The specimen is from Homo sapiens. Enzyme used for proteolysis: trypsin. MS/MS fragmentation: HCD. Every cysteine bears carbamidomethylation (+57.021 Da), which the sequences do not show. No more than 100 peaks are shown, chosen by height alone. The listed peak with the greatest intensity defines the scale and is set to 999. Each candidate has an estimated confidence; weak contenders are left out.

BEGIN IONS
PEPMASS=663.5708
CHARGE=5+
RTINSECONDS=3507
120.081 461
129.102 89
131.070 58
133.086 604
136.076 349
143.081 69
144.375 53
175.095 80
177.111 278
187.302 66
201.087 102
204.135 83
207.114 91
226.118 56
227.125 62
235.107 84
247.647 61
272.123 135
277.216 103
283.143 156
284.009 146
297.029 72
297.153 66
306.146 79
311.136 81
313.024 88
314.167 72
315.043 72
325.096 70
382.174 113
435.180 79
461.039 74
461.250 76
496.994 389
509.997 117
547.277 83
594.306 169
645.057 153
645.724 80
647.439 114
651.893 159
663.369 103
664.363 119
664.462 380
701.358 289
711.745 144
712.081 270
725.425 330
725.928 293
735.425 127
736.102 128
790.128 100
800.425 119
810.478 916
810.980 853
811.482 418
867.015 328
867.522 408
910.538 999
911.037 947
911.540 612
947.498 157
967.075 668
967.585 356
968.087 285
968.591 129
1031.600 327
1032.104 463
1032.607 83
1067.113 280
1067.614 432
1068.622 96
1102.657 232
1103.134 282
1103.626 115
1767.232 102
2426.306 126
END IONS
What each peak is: {"651.893": "y10 2+", "725.425": "y11 2+ +F", "810.478": "y13 2+ +GL", "867.015": "y14 2+ +I", "910.538": "y15 2+ +S", "967.075": "y16 2+ +I", "645.057": "y16 3+", "1031.600": "y17 2+ +E", "1067.113": "y18 2+ +A", "711.745": "y18 3+", "735.425": "y19 3+ +A", "701.358": "b6", "800.425": "b7 +V", "947.498": "b8 +F", "547.277": "b9-NH3 2+", "143.081": "AA internal", "201.087": "AE internal", "207.114": "YA-CO internal", "226.118": "PQ internal", "235.107": "YA internal", "272.123": "AAE internal", "283.143": "FY-CO internal", "297.153": "PQA internal", "306.146": "YAA internal", "311.136": "FY internal", "382.174": "FYA internal", "120.081": "imm(F)", "136.076": "imm(Y)", "712.081": "y18 3+ iso1", "725.928": "y11 2+ iso1", "810.980": "y13 2+ iso1", "811.482": "y13 2+ iso2", "867.522": "y14 2+ iso1", "911.037": "y15 2+ iso1", "911.540": "y15 2+ iso2", "967.585": "y16 2+ iso1", "968.087": "y16 2+ iso2", "968.591": "y16 2+ iso3", "1032.104": "y17 2+ iso1", "1032.607": "y17 2+ iso2", "1067.614": "y18 2+ iso1"}
Leading candidate: FKEPQAVFYAAEISIGLFFLHKRGIIYR
Confidence: 90%
Molecular formula: C161H241N39O37
Calculated mass: 3312.8176 Da
Precursor mass error: +0.0 ppm
Share of listed intensity explained: 72%
Organism: Homo sapiens
Precursor neutral mass: 3312.818 Da
Order not fixed by the main ion series: F1-A6, G16-L17, F19-R28